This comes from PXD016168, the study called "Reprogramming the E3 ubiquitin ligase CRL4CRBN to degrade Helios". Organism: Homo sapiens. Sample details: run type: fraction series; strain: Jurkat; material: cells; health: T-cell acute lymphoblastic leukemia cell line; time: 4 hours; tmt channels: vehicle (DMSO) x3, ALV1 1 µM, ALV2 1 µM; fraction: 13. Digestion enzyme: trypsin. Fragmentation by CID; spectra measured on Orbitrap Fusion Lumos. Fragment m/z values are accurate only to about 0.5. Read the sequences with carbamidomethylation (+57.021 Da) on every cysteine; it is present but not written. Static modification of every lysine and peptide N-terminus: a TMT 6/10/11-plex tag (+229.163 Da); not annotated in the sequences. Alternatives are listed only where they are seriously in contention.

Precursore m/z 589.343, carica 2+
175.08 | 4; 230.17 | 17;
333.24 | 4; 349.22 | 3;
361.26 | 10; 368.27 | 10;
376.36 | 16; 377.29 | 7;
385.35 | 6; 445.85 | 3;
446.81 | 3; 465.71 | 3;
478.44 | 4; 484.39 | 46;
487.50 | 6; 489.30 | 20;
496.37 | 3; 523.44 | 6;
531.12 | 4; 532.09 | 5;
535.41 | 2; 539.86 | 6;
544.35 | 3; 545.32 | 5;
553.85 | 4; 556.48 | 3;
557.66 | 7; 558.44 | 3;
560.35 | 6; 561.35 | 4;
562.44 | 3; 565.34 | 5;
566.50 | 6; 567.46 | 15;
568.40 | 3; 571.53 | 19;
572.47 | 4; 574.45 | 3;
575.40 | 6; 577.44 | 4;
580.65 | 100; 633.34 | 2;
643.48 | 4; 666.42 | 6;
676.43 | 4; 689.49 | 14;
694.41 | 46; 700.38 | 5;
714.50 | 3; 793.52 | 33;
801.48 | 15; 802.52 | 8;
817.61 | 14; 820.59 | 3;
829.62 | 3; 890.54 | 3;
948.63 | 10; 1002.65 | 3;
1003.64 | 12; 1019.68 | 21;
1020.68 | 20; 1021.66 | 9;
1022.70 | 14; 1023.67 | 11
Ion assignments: 175.08 y1, 385.35 y3, 484.39 y4, 700.38 y6, 801.48 y7, 377.29 b1, 478.44 b2, 565.34 b3, 694.41 b4, 793.52 b5, 890.54 b6, 1003.64 b7, 368.27 y3-NH3, 676.43 b4-H2O, 349.22 a1, 666.42 a4, 580.65 precursor-H2O++, 802.52 y7 13C
Possible peptides:
1) FTSEVPIR (near certain)
Molecular formula: C51[13C]4H89N12[15N]O15; Theoretical neutral mass: 1176.6706 Da; Species: Homo sapiens; Neutral mass: 1176.671 Da; Residues whose order the peaks leave open: none